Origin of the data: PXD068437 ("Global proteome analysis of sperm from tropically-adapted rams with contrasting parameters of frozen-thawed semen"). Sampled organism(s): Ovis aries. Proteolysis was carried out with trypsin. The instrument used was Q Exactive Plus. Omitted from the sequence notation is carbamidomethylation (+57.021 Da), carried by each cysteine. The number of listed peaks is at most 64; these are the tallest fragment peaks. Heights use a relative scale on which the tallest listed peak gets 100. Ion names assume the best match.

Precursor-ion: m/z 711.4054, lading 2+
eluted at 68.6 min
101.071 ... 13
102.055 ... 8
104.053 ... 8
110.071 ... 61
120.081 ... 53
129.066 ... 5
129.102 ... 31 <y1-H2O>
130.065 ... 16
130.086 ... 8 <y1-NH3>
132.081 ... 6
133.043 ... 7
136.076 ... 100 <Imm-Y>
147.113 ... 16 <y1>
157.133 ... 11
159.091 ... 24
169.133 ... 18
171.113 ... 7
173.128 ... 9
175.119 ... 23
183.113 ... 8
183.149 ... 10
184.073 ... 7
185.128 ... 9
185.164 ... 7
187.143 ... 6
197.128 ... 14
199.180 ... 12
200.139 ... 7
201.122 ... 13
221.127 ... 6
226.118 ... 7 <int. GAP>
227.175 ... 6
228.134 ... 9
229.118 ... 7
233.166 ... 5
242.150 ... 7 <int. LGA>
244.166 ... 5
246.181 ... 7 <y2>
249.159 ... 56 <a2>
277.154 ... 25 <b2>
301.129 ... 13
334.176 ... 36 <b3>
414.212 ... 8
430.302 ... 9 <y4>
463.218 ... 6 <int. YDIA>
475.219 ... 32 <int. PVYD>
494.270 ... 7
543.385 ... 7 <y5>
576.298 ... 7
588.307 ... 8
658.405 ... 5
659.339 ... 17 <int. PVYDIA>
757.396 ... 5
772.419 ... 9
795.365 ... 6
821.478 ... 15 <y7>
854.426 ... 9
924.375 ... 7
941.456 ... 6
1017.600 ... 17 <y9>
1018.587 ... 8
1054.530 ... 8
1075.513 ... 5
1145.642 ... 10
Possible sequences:
1. YLGAPVYDIALVK [99%]
Molecular formula: C69H108N14O18; Monoisotopic mass: 1420.7966 Da; Error: -0.2 ppm; Explained intensity: 43%; Cleavages seen: 8 of 12; Precursor neutral mass: 1420.796 Da; Residues whose order the peaks leave open: Y1-L2, P5-V6, Y7-D8, A10-L11